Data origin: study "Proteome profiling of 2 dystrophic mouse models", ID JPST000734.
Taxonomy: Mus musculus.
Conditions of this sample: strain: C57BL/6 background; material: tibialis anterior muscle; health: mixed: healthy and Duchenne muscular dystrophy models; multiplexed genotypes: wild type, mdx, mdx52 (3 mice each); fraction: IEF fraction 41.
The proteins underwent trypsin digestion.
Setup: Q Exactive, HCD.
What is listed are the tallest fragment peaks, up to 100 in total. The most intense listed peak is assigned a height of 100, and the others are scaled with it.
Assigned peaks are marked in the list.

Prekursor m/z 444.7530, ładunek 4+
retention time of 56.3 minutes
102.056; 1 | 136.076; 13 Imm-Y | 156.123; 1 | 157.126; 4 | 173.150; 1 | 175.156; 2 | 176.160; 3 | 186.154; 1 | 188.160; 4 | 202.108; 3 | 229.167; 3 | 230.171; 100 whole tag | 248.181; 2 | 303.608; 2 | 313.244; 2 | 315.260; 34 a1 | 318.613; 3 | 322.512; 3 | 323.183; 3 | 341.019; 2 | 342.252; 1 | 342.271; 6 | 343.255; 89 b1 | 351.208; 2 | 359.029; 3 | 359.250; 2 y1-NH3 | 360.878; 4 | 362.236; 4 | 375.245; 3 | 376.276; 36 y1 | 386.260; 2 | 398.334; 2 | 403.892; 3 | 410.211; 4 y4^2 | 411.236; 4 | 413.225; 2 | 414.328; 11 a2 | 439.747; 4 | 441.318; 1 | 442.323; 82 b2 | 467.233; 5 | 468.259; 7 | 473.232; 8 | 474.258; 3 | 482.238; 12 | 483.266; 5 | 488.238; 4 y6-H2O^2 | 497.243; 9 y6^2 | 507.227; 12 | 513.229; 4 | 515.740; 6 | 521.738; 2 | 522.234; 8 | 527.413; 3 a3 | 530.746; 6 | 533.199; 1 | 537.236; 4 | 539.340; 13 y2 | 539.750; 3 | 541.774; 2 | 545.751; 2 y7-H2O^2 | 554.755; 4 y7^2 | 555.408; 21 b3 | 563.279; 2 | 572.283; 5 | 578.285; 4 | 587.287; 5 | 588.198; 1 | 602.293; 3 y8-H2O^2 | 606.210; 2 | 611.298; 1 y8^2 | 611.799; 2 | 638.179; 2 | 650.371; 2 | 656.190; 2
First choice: (+229.16)-IVLLDSSLEYK(+229.16) and a calcium ion in place of two protons (+37.947 Da), position not fixed by the fragments
Reliability: good
Other candidates: none found
Organism: Mus musculus